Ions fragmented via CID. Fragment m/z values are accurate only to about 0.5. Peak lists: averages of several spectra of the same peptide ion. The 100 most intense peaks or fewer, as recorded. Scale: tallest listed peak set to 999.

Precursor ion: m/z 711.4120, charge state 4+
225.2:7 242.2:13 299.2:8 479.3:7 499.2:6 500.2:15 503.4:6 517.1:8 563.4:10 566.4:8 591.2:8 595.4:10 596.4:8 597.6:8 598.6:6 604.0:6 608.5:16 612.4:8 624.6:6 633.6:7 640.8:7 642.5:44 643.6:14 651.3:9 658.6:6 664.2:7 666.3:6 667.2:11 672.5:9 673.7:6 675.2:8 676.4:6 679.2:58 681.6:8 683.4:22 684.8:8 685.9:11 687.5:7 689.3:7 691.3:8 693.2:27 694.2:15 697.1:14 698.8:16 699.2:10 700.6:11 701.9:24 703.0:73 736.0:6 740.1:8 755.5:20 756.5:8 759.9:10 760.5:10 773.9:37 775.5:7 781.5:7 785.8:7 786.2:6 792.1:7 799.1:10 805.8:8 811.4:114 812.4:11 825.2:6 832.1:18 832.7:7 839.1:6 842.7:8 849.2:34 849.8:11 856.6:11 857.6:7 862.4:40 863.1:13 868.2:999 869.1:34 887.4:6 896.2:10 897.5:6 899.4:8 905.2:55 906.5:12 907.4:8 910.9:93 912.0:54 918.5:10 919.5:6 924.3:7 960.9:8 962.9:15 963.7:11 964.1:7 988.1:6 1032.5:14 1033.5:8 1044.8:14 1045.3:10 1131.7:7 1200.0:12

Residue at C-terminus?
Lysine (K).

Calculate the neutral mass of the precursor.
Using (m/z − 1.00728) × 4, the mass is 2841.619 Da.

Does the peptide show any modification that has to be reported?
The answer is no.

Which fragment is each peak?
701.9 → y18+++
811.4 → y21+++ +ITN
849.2 → y22+++ +L
868.2 → y23+++ +G
910.9 → y24+++ +Q

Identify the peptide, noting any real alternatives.
IQGLITNLAKKTSMVLVNYIYFKGK
ID confidence: 99%
Alternatives: none

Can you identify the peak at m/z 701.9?
The ion observed at m/z 701.9 is y18+++. It represents the last 18 residues (LAKKTSMVLVNYIYFKGK), charge 3+.